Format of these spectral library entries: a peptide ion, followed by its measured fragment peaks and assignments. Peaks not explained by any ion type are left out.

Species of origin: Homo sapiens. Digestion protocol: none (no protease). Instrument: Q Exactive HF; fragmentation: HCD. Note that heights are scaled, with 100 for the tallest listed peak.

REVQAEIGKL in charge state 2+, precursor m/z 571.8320
	84.05 (3%) [E-H2O immonium]
	84.08 (21%) [K-NH3 immonium]
	86.10 (32%) [L/I immonium]
	101.07 (2%) [Q immonium]
	102.06 (8%) [E immonium]
	132.10 (5%) [y1]
	186.12 (98%) [int. GK]
	201.09 (4%) [int. AE]
	243.17 (4%) [y2-NH3]
	260.20 (25%) [y2]
	286.15 (2%) [b2]
	292.66 (4%) [b5(2+)]
	299.21 (9%) [y3-H2O]
	317.22 (27%) [y3]
	357.18 (5%) [b6(2+)]
	385.22 (4%) [b3]
	430.30 (11%) [y4]
	497.28 (3%) [b9-H2O(2+)]
	506.28 (4%) [b9(2+)]
	513.28 (11%) [b4]
	556.32 (4%) [a5]
	559.35 (2%) [y5]
	562.83 (16%) [parent-H2O(2+)]
	567.29 (2%) [b5-NH3]
	584.32 (16%) [b5]
	630.38 (2%) [y6]
	685.36 (12%) [a6]
	696.33 (5%) [b6-NH3]
	713.36 (100%) [b6]
	798.45 (23%) [a7]
	809.42 (2%) [b7-NH3]
	826.44 (60%) [b7]
	855.47 (8%) [a8]
	865.46 (2%) [b8-H2O]
	866.44 (4%) [b8-NH3]
	883.46 (73%) [b8]
	1011.56 (5%) [b9]
Confidence: confident, 99%

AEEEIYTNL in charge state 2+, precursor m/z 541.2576
	84.05 (12%) [E-H2O immonium]
	86.10 (100%) [L/I immonium]
	87.06 (15%) [N immonium]
	102.06 (14%) [E immonium]
	132.10 (44%) [y1]
	136.08 (54%) [Y immonium]
	173.09 (54%) [a2]
	198.09 (5%) [int. TN-H2O]
	201.09 (55%) [b2]
	215.14 (7%) [int. EI-CO]
	216.10 (18%) [int. TN]
	228.13 (10%) [y2-H2O]
	229.12 (19%) [y2-NH3]
	231.10 (5%) [int. EE-CO]
	237.12 (7%) [int. YT-CO]
	241.08 (9%) [int. EE-H2O]
	243.13 (15%) [int. EI]
	246.15 (24%) [y2]
	247.11 (6%) [int. YT-H2O]
	259.09 (27%) [int. EE]
	265.12 (11%) [int. YT]
	330.13 (17%) [b3]
	330.17 (9%) [y3-NH3]
	347.19 (9%) [y3]
	354.17 (9%) [int. EEI-H2O]
	370.13 (5%) [int. EEE-H2O]
	372.18 (12%) [int. EEI]
	388.14 (9%) [int. EEE]
	441.16 (6%) [b4-H2O]
	459.17 (32%) [b4]
	544.26 (6%) [a5]
	572.26 (13%) [b5]
Confidence: confident, 99%

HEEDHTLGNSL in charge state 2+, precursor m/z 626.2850
	110.07 (100%) [H immonium]
	132.10 (11%) [y1]
	172.07 (9%) [int. GN]
	201.12 (17%) [y2-H2O]
	202.08 (17%) [int. NS]
	219.13 (39%) [y2]
	239.11 (21%) [a2]
	249.10 (11%) [b2-H2O]
	259.10 (11%) [int. GNS]
	267.11 (43%) [b2]
	315.17 (8%) [y3-H2O]
	316.15 (8%) [y3-NH3]
	324.62 (23%) [b5(2+)]
	366.14 (55%) [b6-H2O(2+)]
	372.19 (19%) [y4-H2O]
	373.17 (9%) [y4-NH3]
	375.15 (90%) [b6(2+)]
	422.68 (22%) [b7-H2O(2+)]
	431.69 (27%) [b7(2+)]
	451.19 (11%) [b8-H2O(2+)]
	460.20 (40%) [b8(2+)]
	508.22 (18%) [b9-H2O(2+)]
	511.18 (24%) [b4]
	517.22 (71%) [b9(2+)]
	551.73 (43%) [b10-H2O(2+)]
	552.23 (31%) [b10-NH3(2+)]
	560.74 (49%) [b10(2+)]
	617.28 (25%) [parent-H2O(2+)]
	617.77 (36%) [parent-NH3(2+)]
	620.24 (14%) [a5]
	648.24 (30%) [b5]
	731.28 (21%) [b6-H2O]
	749.28 (21%) [b6]
	844.36 (18%) [b7-H2O]
	862.37 (25%) [b7]
	919.39 (15%) [b8]
	985.45 (9%) [y9]
	1033.43 (11%) [b9]
	1097.48 (8%) [y10-NH3]
	1114.50 (10%) [y10]
Confidence: confident, 99%